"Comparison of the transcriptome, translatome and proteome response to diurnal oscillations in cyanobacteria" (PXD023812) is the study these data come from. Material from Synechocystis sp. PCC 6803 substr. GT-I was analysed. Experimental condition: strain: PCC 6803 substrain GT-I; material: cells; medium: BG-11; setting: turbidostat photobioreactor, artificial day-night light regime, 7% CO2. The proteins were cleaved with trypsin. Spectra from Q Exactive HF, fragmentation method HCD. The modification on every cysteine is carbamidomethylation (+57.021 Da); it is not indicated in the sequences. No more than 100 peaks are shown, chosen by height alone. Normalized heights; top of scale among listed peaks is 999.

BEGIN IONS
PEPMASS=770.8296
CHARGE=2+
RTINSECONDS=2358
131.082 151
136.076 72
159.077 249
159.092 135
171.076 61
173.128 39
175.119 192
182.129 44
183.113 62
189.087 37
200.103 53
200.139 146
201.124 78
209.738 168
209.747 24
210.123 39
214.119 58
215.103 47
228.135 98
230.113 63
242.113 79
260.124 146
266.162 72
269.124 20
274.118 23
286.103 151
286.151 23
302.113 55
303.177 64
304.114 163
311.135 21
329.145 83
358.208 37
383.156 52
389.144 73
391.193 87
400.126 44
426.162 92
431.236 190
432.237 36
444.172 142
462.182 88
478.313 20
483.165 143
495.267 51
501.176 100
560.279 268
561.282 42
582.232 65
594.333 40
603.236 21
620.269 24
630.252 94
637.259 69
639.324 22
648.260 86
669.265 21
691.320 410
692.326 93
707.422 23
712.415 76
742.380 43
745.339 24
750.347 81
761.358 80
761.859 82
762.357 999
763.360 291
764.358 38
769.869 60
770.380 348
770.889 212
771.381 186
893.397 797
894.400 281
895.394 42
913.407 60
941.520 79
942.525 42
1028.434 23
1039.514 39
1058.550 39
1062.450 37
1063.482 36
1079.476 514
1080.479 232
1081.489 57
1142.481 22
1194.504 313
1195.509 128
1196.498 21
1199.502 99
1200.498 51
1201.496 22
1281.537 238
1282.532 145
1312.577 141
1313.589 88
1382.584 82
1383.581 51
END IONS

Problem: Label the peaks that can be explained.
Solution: 175.12: y1, 303.18: y2, 431.24: y3, 560.28: y4, 691.32: y5, 762.36: y6, 893.40: y7, 1079.48: y8, 1194.50: y9, 1281.54: y10, 1382.58: y11, 159.08: b2, 260.12: b3, 462.18: b5, 648.26: b6, 286.15: y2-NH3, 1062.45: y8-NH3, 242.11: b3-H2O, 329.15: b4-H2O, 444.17: b5-H2O, 630.25: b6-H2O, 131.08: a2, 620.27: a6, 171.08: internal TS-H2O, 189.09: internal TS, 274.12: internal DW-CO, 286.10: internal TSD-H2O, 302.11: internal DW, 304.11: internal TSD, 389.14: internal SDW, 159.09: imm. W, 432.24: y3+i, 561.28: y4+i, 692.33: y5+i, 763.36: y6+i, 764.36: y6+2i, 894.40: y7+i, 1080.48: y8+i, 1081.49: y8+2i, 1195.51: y9+i, 1282.53: y10+i, 1383.58: y11+i

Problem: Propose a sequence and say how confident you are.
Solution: SATSDWMAMEQQR
Match probability: 0.99
Not ruled out: nothing close
Further peaks fit a co-eluting peptide: QVLGNDYIMDSER, 2+, precursor 770.36. Ions: 228.14: b2, 391.19: y3, 637.26: y5, 750.35: y6, 913.41: y7, 1028.43: y8, 1142.48: y9, 1199.50: y10, 1312.58: y11